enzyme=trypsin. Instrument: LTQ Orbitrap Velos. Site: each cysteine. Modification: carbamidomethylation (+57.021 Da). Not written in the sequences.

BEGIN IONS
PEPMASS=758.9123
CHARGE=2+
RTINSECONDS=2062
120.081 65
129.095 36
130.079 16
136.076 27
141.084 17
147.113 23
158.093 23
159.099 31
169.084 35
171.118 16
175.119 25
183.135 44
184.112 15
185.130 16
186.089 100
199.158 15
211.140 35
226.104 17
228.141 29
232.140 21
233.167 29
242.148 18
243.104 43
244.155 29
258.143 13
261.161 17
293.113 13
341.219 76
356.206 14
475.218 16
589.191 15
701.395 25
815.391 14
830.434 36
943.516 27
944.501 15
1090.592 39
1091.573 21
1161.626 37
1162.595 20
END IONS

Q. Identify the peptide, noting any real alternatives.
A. NAGLAFIELINEGR
Reliability: 0.99

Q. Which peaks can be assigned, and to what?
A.
| m/z | ion |
|---|---|
| 186.089 | b2 |
| 341.219 | int. LIN |
| 120.081 | immonium F |
| 243.104 | b3 |
| 1090.592 | y9 |
| 1161.626 | y10 |
| 830.434 | y7 |
| 943.516 | y8 |
| 701.395 | y6 |
| 175.119 | y1 |
| 158.093 | a2 |
| 232.140 | y2 |
| 242.148 | int. AGL |
| 261.161 | int. FI |
| 475.218 | y4 |
| 185.130 | int. LA |

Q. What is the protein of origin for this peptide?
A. Neurobeachin (Nbea, Q9EPN1), residues 1945 to 1958.

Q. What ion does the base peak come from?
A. The peak at m/z 186.089 is b2: the first 2 residues (NA), charge 1+.

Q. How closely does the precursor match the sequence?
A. That is an error of +3.6 ppm, since the calculated m/z is 758.9095.